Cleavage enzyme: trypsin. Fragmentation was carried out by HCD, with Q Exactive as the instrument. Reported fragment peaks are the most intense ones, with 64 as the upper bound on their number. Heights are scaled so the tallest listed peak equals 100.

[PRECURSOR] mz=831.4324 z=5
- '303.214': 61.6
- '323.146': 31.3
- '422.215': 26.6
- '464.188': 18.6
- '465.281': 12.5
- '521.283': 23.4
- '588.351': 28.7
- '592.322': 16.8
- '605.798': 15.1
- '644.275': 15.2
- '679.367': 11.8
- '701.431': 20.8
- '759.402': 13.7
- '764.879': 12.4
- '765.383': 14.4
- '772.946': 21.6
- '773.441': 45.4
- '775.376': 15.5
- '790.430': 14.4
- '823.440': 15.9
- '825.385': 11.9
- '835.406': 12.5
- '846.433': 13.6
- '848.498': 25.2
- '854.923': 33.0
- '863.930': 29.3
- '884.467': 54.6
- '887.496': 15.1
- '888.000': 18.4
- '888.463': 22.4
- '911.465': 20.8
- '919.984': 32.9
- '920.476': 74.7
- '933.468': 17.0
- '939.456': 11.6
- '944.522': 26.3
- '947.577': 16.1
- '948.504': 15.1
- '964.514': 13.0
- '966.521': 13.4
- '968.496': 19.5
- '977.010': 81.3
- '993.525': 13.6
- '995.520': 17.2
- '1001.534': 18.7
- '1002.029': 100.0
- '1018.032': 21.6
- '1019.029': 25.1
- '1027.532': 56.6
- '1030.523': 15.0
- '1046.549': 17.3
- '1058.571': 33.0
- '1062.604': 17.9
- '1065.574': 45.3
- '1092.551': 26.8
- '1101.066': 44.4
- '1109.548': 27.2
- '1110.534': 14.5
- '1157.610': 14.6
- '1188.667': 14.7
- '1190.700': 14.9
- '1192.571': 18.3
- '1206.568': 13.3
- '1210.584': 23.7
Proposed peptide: GHQVVASSSLVPHNDPTLLFTNAGMNQFKDVFLGLDKR (99%)
PTMs: none | Calculated monoisotopic mass: 4152.1215 Da | Mass error: +1.0 ppm | Intensity explained: 59% | Cleavages seen: 22 of 37 | Measured neutral mass: 4152.126 Da | Stretches of unproven order: G1-Q3, S7-V11, P12-D15, P16-T17, G24-M25, N26-Q27, G34-D36, K37-R38
Peaks accounted for: y2 at 303.214, b3 at 323.146, b4 at 422.215, int(PHND) at 464.188, y8-H2O++ at 465.281, b5 at 521.283, y5 at 588.351, b6 at 592.322, y6 at 701.431, b15++ at 764.879, b15++ 13C at 765.383, y13++ at 790.430, b9-H2O at 835.406, y7 at 848.498, b17-H2O++ at 854.923, b17++ at 863.930, y15++ at 884.467, b18-H2O++ at 911.465, y16++ at 919.984, b18++ at 920.476, b27+++ at 939.456, y8 at 947.577, b10-H2O at 948.504, b19-NH3++ at 968.496, b19++ at 977.010, y18-NH3++ at 1019.029, y18++ at 1027.532, y9 at 1062.604, b11 at 1065.574, b21-NH3++ at 1092.551, b21++ at 1101.066, y20++ at 1157.610, y10 at 1190.700